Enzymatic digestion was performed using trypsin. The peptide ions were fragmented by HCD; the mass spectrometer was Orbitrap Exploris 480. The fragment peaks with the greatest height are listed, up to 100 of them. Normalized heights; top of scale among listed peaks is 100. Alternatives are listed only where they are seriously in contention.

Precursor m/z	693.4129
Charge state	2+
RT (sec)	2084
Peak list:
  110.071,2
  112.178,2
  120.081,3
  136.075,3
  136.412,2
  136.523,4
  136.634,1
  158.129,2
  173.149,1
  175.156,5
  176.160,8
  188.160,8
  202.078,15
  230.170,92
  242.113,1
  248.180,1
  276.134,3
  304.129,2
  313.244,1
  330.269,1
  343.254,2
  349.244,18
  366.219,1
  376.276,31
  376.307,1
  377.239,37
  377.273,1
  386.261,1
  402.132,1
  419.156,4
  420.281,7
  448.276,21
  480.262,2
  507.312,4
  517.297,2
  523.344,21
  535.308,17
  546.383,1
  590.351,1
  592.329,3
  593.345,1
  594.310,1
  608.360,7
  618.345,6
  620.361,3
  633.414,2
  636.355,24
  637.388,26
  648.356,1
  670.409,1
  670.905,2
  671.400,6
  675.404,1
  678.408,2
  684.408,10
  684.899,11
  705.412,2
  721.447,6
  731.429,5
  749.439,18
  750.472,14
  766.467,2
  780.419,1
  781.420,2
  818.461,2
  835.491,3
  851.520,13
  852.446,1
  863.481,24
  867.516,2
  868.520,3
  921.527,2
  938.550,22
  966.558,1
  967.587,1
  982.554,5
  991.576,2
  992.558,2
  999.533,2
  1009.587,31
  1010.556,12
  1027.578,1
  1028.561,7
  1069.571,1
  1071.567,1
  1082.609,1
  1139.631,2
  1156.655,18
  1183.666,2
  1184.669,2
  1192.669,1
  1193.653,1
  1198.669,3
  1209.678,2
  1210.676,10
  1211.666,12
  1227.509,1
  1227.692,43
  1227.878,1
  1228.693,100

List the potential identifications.
[TMT6plex]-FASTLNFK[TMT6plex] (confidence 99%)

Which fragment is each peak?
[(376.276, "y1"), (523.344, "y2"), (637.388, "y3"), (750.472, "y4"), (851.520, "y5"), (938.550, "y6"), (1009.587, "y7"), (377.239, "b1"), (448.276, "b2"), (535.308, "b3"), (636.355, "b4"), (749.439, "b5"), (863.481, "b6"), (1010.556, "b7"), (620.361, "y3-NH3"), (921.527, "y6-NH3"), (991.576, "y7-H2O"), (517.297, "b3-H2O"), (618.345, "b4-H2O"), (731.429, "b5-H2O"), (349.244, "a1"), (420.281, "a2"), (507.312, "a3"), (608.360, "a4"), (721.447, "a5"), (835.491, "a6"), (982.554, "a7"), (684.408, "precursor-H2O^2"), (684.899, "precursor-NH3^2"), (120.081, "imm F"), (230.170, "tag ion")]

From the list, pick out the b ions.
b1, b2, b3, b4, b5, b6 and b7.